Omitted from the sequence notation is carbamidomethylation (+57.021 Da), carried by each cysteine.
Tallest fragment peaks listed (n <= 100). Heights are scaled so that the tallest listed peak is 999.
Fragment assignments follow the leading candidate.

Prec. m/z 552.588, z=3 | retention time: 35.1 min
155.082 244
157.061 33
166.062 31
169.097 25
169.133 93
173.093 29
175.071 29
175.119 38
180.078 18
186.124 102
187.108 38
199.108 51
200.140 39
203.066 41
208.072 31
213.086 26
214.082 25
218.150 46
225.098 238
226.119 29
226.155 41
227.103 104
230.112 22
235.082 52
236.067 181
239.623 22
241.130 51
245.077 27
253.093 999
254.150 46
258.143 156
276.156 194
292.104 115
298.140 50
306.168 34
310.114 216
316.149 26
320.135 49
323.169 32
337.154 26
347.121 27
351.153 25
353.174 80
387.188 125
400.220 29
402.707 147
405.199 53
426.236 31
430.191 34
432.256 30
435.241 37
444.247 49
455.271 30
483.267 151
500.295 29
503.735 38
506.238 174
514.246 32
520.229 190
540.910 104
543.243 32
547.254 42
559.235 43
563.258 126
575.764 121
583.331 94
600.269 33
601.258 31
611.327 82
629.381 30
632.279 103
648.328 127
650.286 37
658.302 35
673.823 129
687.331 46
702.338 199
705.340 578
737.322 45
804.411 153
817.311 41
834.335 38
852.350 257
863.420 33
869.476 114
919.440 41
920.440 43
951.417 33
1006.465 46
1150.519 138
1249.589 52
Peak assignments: 253.093 b_2, 705.340 y_6, 852.350 b_9, 155.082 GP internal, 225.098 a_2, 310.114 b_3, 702.338 y_14++, 276.156 y_2, 520.229 y_4, 506.238 b_5, 258.143 y_2-H2O, 804.411 y_7, 402.707 y_7++, 1150.519 y_11, 673.823 y_13++, 648.328 y_5, 563.258 b_6, 387.188 y_3-H2O, 575.764 y_11++, 292.104 b_3-H2O, 632.279 b_7-H2O, 186.124 GK internal, 353.174 y_6++, 405.199 y_3, 235.082 b_2-H2O, 1249.589 y_12, 1006.465 y_9, 254.150 GPV internal, 687.331 y_6-H2O, 737.322 b_8, 920.440 y_8 iso1, 547.254 y_10++, 919.440 y_8, 203.066 SD internal, 834.335 b_9-H2O, 503.735 y_9++, 650.286 b_7, 430.191 GKDE internal, 157.061 SS-H2O internal, 951.417 b_10, 514.246 y_15+++, 543.243 PVGSSD internal, 400.220 DVGK internal, 175.071 SS internal, 245.077 DE internal, 347.121 GSSD internal, 316.149 y_5-NH3++
Candidate peptides:
- DHGPVGSSDVGKDEEK, 99%
Mods: none; Formula: C67H106N20O29; Taxon: Ruegeria pomeroyi

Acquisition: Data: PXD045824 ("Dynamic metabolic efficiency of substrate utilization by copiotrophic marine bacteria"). Organisms in this study: Alteromonas macleodii and Ruegeria pomeroyi DSS-3. The digestion used trypsin. The spectra were recorded on Orbitrap Fusion.